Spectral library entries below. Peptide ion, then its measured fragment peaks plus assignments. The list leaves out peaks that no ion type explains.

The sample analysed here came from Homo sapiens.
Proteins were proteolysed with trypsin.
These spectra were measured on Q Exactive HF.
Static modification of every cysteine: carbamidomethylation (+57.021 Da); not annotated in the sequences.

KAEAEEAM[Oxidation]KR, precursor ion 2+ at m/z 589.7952
175.120 | 425 = y(1);
521.289 | 256 = y(4);
557.803 | 999 = precursor-CH4SO^2+;
779.384 | 331 = y(6);
786.413 | 313 = y(7)-CH4SO;
850.403 | 308 = y(7);
979.441 | 332 = y(8);
986.500 | 532 = y(9)-CH4SO;
1050.500 | 414 = y(9)
Chance of being right: 0.99